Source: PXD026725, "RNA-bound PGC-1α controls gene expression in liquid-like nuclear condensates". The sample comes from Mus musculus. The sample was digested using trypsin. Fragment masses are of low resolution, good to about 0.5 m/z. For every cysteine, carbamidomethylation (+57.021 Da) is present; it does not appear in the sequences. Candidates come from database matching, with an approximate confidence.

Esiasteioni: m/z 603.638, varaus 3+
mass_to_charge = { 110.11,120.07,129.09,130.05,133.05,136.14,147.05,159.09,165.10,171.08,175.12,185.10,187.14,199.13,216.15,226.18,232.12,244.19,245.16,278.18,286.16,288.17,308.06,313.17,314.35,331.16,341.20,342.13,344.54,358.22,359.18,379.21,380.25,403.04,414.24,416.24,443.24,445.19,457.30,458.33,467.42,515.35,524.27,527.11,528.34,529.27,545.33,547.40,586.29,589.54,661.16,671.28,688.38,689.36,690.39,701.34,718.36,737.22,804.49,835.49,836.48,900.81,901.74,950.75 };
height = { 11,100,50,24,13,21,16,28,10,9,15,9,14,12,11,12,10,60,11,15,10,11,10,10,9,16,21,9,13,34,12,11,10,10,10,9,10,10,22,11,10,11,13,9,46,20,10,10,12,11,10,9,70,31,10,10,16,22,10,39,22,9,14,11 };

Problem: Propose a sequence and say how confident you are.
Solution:
1) VSKVTWDSAFCAVNPK | high, 99%

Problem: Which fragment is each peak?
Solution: immonium F at 120.07, y1-H2O at 129.09, y1 at 147.05, immonium W at 159.09, b2 at 187.14, y2-H2O at 226.18, y2 at 244.19, y3-NH3 at 341.20, y3 at 358.22, b4 at 414.24, y4 at 457.30, b5 at 515.35, y5 at 528.34, y5 13C at 529.27, y6 at 688.38, y6 13C at 689.36, b6 at 701.34, y7 at 835.49, y7 13C at 836.48

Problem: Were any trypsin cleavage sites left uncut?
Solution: It contains 1, located after K3.

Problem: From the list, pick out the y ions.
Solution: y1, y2, y3, y4, y5, y6 and y7.